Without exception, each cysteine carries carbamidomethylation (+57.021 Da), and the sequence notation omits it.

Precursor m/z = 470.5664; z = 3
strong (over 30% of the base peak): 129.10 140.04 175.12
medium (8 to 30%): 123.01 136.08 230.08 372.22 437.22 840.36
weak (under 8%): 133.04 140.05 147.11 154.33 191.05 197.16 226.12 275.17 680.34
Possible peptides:
- KLDNVCDKFDR, 0.90
Calculated monoisotopic mass: 1408.6769 Da
Precursor mass error: +0.3 ppm
Matched intensity: 23%
Backbone bonds with an ion: 4 of 10
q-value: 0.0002
Order not shown by the fragments: K1-V5, D7-K8, F9-D10
Peaks accounted for: y1 +R 175.12, y3 +FD 437.22, y5 +DK 680.34, y6 +C 840.36, imm(C(cam)) 133.04

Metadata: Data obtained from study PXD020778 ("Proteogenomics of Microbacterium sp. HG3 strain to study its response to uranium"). The sample was sourced from Microbacterium sp. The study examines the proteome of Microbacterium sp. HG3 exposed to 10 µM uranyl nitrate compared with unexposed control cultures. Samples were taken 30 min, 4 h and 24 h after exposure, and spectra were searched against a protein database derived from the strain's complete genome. The sample: strain: HG3. Proteolysis: trypsin. The instrument in this experiment was Q Exactive HF.